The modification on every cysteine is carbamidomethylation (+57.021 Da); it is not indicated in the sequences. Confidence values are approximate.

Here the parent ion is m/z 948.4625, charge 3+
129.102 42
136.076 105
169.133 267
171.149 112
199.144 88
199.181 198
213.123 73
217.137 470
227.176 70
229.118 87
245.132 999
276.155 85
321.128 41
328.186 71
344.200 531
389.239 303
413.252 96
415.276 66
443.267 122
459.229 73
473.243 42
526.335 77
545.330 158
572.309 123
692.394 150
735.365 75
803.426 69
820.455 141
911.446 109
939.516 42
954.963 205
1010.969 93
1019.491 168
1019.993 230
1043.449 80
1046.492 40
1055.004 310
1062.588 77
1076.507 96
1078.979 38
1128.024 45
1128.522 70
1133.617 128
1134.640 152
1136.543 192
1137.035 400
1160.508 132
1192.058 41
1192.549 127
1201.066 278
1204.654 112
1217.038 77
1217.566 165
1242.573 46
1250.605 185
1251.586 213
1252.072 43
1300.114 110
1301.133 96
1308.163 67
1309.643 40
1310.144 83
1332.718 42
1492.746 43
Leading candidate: LMVVEYAESTNNCQAAKQFGVLEKN
Estimated confidence: 99%
Other candidates: none
Modifications: only the fixed ones | Molecular formula: C122H195N33O41S2 | Calculated mass: 2842.3630 Da | Explained intensity: 61% | Bond coverage: 13 of 24 | From protein: Pogo transposable element with KRAB domain (POGK, Q9P215) | Protein's organism: Homo sapiens | Precursor neutral mass: 2842.366 Da | Stretches of unproven order: L1-M2, A7-E8, T10-N12, K17-Q18, F19-N25
Peak assignments: 136.08 [imm Y], 171.15 [int. VV-CO], 199.14 [int. VV], 217.14 [a2], 229.12 [int. VE], 245.13 [b2], 328.19 [int. VVE], 344.20 [b3], 415.28 [a4], 443.27 [b4], 459.23 [int. MVVE], 572.31 [b5], 735.37 [b6], 911.45 [y16^2], 954.96 [y17^2], 1010.97 [b18-NH3^2], 1019.49 [b18^2], 1019.99 [b18^2 13C], 1046.49 [y19-NH3^2], 1055.00 [y19^2], 1062.59 [y9], 1128.02 [y20-NH3^2], 1128.52 [y20-NH3^2 13C], 1133.62 [y10], 1136.54 [y20^2], 1192.06 [y21-H2O^2], 1192.55 [y21-NH3^2], 1201.07 [y21^2], 1204.65 [y11], 1250.61 [y22^2], 1300.11 [y23^2], 1332.72 [y12], 1492.75 [y13]

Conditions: The specimen is from Homo sapiens. The sample: strain: Jurkat; extract: K-GG peptide immunoprecipitation; method: SILAC triple labelling (light/medium/heavy), basic reversed-phase fractionation; fraction: basic reversed-phase fraction 5. Fragmentation technique: HCD.